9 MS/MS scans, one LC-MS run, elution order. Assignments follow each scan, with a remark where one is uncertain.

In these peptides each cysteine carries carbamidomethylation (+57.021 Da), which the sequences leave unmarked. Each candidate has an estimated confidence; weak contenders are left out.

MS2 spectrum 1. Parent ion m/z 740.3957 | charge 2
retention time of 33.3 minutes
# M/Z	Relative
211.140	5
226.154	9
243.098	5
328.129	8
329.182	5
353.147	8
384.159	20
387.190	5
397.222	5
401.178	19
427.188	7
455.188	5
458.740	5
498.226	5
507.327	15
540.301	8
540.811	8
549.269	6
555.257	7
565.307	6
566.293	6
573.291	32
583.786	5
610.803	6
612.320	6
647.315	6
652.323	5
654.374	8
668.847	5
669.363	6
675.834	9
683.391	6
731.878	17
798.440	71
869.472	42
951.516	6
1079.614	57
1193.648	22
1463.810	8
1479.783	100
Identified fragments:
226.154 → internal PK
329.182 → y3-H2O
384.159 → b4-NH3
401.178 → b4
498.226 → b5
507.327 → internal PLAPK
540.301 → y10^2+
573.291 → y5
731.878 → precursor-NH3^2+
798.440 → y7
869.472 → y8
1079.614 → y10
1193.648 → y11
1479.783 → precursor
Candidate: TGQNPLAPKPEEAK
ID confidence: good, 90%
PTMs: none; Protein: Ubiquinone biosynthesis protein coq11, mitochondrial (coq11, O74482); Species: Schizosaccharomyces pombe

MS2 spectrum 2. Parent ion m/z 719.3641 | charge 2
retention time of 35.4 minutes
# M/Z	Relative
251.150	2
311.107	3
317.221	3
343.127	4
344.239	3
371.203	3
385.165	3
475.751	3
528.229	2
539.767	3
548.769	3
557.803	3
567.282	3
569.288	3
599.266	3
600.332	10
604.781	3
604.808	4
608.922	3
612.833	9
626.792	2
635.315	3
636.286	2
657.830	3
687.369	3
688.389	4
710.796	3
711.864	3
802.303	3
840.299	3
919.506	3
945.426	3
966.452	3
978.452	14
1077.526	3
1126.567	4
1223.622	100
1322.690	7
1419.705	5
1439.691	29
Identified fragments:
251.150 → internal HL
599.266 → internal PEDEK
1126.567 → y9
1223.622 → y10
1322.690 → y11
Candidate: DVPEDEKEHLVK
ID confidence: good, 90%
PTMs: none; Protein: 2-methoxy-6-polyprenyl-1,4-benzoquinol methylase, mitochondrial (coq5, P87230); Species: Schizosaccharomyces pombe

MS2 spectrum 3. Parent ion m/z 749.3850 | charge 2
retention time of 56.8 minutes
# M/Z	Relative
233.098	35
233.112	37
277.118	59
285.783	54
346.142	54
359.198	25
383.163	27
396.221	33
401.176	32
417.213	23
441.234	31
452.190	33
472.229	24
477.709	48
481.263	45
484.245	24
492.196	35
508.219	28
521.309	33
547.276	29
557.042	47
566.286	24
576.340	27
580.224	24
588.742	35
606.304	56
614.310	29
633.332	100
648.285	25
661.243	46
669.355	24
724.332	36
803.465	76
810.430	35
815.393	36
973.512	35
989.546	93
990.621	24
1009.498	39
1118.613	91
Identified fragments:
233.098 → b2
576.340 → y5
633.332 → y11^2+
803.465 → y7
989.546 → y9
1118.613 → y10
Candidate: TMFESVNLAETKK
ID confidence: good, 90%
PTMs: none; Protein: Probable proline dehydrogenase, mitochondrial (SPCC70.03c, O74524); Species: Schizosaccharomyces pombe

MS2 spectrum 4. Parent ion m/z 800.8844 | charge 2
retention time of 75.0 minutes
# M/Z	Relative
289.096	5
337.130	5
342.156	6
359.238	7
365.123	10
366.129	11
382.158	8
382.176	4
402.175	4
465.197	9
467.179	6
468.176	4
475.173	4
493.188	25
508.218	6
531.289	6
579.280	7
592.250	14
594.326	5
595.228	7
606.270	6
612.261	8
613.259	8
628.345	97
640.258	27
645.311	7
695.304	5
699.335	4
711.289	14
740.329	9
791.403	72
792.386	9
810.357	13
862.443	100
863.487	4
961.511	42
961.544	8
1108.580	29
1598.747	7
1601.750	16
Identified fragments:
289.096 → internal CQ
337.130 → a3
359.238 → y3
365.123 → b3
475.173 → b4-H2O
493.188 → b4
531.289 → y5
612.261 → a5
628.345 → y6
640.258 → b5
791.403 → y7
810.357 → b7
862.443 → y8
961.511 → y9
1108.580 → y10
Candidate: FGCQFVAYPGDALR
ID confidence: firm, 99%
PTMs: only the fixed ones; Protein: Probable tRNA-splicing endonuclease subunit sen34 (sen34, O60156); Species: Schizosaccharomyces pombe

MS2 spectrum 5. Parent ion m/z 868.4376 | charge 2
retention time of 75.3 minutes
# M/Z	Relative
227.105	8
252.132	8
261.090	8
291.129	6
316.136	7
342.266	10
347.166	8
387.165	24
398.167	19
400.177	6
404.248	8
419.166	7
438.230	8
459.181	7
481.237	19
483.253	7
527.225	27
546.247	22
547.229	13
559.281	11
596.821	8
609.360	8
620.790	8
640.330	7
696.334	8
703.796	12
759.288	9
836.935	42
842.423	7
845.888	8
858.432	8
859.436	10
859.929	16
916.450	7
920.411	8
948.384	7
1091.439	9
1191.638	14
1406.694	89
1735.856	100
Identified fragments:
252.132 → b3-CH4SO
316.136 → b3
387.165 → b4
527.225 → b6-H2O
859.436 → precursor-H2O^2+
859.929 → precursor-NH3^2+
1191.638 → y10
1735.856 → precursor
Candidate: M[Oxidation]PAASAPEFIQDTLTK
ID confidence: tentative, 60%
Next best: none of these (tentative, 40%)

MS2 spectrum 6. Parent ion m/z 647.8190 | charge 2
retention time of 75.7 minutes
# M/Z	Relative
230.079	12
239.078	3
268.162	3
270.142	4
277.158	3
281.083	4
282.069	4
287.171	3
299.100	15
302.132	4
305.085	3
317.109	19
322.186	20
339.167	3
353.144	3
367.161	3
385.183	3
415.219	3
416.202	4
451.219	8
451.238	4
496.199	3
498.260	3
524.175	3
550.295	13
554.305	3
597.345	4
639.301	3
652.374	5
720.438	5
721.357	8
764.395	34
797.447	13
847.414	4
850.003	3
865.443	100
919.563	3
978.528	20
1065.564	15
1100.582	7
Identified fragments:
230.079 → b2
299.100 → b3-H2O
317.109 → b3
322.186 → y2
415.219 → internal TDVV
451.238 → y3
550.295 → y4
639.301 → precursor-NH3^2+
764.395 → y6
865.443 → y7
978.528 → y8
1065.564 → y9
Candidate: DNSITDVVEFR
ID confidence: firm, 99%
PTMs: none; Protein: Uncharacterized leucine-rich repeat-containing protein C926.06c (SPAC926.06c, Q9UUG2); Species: Schizosaccharomyces pombe

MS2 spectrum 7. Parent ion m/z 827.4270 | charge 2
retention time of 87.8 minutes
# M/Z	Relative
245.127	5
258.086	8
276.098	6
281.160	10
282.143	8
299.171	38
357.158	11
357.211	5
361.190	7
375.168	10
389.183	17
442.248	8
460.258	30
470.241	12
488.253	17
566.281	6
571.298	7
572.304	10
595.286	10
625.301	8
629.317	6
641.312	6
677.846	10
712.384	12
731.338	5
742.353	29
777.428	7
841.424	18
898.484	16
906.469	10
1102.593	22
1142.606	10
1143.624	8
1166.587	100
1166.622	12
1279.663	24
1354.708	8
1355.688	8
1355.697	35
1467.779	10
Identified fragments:
276.098 → internal GSM
357.158 → b4-H2O
375.168 → b4
389.183 → internal GSML
460.258 → a5
470.241 → b5-H2O
488.253 → b5
572.304 → internal PVEVF
595.286 → y5
742.353 → y6
777.428 → y7-CH4SO
841.424 → y7
906.469 → y8-CH4SO
1102.593 → y10-CH4SO
1166.587 → y10
1279.663 → y11
Candidate: VGSMLPVEVFSM[Oxidation]SVR
ID confidence: good, 90%
PTMs: oxidation on M12; Protein: NADPH-dependent 1-acyldihydroxyacetone phosphate reductase (ayr1, Q09851); Species: Schizosaccharomyces pombe
Probable second peptide in the scan: NAIPDPFSVSTYTLK, 2+, precursor 826.93. Ions: b3 299.171, y6 712.384, y8 898.484, y10 1142.606, y13 1467.779

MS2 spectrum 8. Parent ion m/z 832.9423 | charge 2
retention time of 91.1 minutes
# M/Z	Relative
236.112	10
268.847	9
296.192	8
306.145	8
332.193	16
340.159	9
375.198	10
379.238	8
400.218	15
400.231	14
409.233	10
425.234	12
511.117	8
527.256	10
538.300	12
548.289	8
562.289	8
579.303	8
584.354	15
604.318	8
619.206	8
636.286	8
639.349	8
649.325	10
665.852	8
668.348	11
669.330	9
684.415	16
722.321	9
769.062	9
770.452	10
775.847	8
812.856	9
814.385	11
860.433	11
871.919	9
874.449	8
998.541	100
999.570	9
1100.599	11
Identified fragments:
306.145 → internal FAS
332.193 → b3
400.231 → y4
548.289 → b5-H2O
584.354 → y6
649.325 → b6-H2O
770.452 → y8
998.541 → y10
Candidate: LFASFTPMSVALPAGR
ID confidence: good, 90%
PTMs: none; Protein: Uncharacterized protein P4H10.18c (SPBP4H10.18c, Q9P7D1); Species: Schizosaccharomyces pombe

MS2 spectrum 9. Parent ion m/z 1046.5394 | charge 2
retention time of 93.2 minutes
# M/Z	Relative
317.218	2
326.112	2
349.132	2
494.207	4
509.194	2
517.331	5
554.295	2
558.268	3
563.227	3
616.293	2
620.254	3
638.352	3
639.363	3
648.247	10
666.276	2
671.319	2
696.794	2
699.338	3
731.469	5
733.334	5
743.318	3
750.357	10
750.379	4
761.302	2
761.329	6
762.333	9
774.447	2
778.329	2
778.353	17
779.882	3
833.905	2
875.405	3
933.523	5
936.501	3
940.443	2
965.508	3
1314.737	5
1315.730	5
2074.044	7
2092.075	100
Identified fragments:
317.218 → y3
494.207 → b4
517.331 → y5
648.247 → b6-NH3
731.469 → y7
750.357 → a7
761.329 → b7-NH3
778.353 → b7
875.405 → b8
933.523 → y9
936.501 → y19^2+
1314.737 → y14
1315.730 → y14 M+1
2092.075 → precursor
Candidate: YGLCGNLPGGGISDTISLLGK
ID confidence: good, 90%
PTMs: only the fixed ones; Protein: Glutamate--tRNA ligase, mitochondrial (mse1, Q9HDX9); Species: Schizosaccharomyces pombe

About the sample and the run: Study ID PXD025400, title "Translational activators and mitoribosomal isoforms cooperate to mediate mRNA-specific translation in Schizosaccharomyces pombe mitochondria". The origin of the sample is Schizosaccharomyces pombe 927. Proteins were subjected to digestion with trypsin. Instrument for these spectra: timsTOF Pro.